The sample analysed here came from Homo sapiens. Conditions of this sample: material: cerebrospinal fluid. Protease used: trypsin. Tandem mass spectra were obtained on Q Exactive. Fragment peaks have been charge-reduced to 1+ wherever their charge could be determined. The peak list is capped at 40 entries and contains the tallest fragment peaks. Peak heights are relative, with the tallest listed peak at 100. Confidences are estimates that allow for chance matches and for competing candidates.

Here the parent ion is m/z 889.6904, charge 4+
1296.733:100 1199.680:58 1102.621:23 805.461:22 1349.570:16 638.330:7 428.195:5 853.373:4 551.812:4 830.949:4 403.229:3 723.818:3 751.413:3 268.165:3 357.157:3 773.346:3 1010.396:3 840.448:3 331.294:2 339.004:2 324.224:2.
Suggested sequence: C[Carbamidomethyl]TEEGKW[Dioxidation]SPELPVC[Carbamidomethyl]APIIC[Carbamidomethyl]PPPSIPTFATLR
Confidence in the match: very low
Measured neutral mass: 3554.732 Da
Fragment matches: int PVC[Carbamidomethyl] (357.16), y7 2+ (403.23), int PVC[Carbamidomethyl]A (428.20), y10 2+ (551.81), int PVC[Carbamidomethyl]API (638.33), b12 2+ (723.82), b13 2+ (773.35), y7 (805.46), b14 2+ (853.37), b8 (1010.40), y10 (1102.62), y11 (1199.68), y12 (1296.73), b11 (1349.57)